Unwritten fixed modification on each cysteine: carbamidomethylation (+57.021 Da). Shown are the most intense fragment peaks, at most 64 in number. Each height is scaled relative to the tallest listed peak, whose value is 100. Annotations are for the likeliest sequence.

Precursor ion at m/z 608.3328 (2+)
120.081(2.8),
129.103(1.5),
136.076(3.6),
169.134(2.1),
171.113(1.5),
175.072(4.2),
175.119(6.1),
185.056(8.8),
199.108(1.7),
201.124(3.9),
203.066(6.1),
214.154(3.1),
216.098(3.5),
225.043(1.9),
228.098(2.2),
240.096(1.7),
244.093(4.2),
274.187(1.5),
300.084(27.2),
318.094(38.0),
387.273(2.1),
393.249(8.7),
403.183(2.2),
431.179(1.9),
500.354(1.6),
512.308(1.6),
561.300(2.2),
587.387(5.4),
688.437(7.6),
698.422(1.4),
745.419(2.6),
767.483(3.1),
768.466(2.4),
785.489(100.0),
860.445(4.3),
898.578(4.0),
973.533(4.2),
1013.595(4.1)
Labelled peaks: 175.119 y1+, 274.187 y2+, 387.273 y3+, 500.354 y4+, 587.387 y5+, 688.437 y6+, 785.489 y7+, 393.249 y7++, 898.578 y8+, 1013.595 y9+, 203.066 b2+, 318.094 b3+, 431.179 b4+, 767.483 y7-H2O+, 768.466 y7-NH3+, 185.056 b2-H2O+, 300.084 b3-H2O+, 175.072 a2+, 403.183 a4+, 171.113 internal PT-CO, 199.108 internal PT, 201.124 internal SL, 512.308 internal PTSLL
Peptide call: DSDLPTSLLVR (0.99)
Modifications: none; Chemical formula: C52H90N14O19; Theoretical neutral mass: 1214.6507 Da; Error: +0.3 ppm; Intensity explained: 86%; Bond coverage: 9 of 10; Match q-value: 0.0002; Neutral mass: 1214.651 Da; Residues the ladder does not order: D1-S2

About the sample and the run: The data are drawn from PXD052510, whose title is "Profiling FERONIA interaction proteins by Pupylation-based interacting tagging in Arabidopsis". The sample comes from Arabidopsis thaliana. Conditions of this sample: strain: Col-0; extract: anti-FLAG immunoprecipitation of pupylated proteins. The sample was digested using trypsin. Recorded with HCD fragmentation (instrument: Orbitrap Fusion Lumos).